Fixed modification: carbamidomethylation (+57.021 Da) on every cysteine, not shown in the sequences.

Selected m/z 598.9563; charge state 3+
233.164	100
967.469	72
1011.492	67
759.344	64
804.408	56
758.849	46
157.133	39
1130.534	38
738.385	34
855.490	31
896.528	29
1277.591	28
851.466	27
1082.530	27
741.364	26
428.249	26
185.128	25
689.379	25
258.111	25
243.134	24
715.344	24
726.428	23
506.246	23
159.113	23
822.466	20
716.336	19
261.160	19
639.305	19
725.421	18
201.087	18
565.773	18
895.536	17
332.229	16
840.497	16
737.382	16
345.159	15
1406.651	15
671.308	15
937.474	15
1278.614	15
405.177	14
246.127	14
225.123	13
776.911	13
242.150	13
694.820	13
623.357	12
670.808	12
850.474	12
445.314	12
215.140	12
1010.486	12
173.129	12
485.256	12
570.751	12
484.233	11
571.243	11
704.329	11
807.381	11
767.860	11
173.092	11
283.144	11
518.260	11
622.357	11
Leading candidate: FLQEFYYDDELGKK - confident, 99%
Modifications: none | Calculated monoisotopic mass: 1793.8512 Da | Explained intensity: 42% | Cleavages seen: 9 of 13 | Organism: Cricetulus griseus | Observed mass: 1793.847 Da
Fragment ions: 233.164 -> a2, 261.160 -> b2, 332.229 -> y3, 405.177 -> int. QEF, 428.249 -> int. ELGK, 445.314 -> y4, 484.233 -> y8++, 518.260 -> b4, 565.773 -> y9++, 639.305 -> y10++, 689.379 -> y6, 694.820 -> y11-H2O++, 758.849 -> y12-H2O++, 759.344 -> y12-NH3++, 767.860 -> y12++, 804.408 -> y7, 967.469 -> y8, 1130.534 -> y9, 1277.591 -> y10, 1406.651 -> y11

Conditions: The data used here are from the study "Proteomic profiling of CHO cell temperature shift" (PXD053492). Biological source: Cricetulus griseus. Recorded for this sample: strain: CHO-K1 (monoclonal antibody producing); material: cells; medium: SFM-II; treatment: temperature shift to 31 °C. For digestion, trypsin was used. The fragmentation method was HCD, and the measurements were made on Orbitrap Eclipse.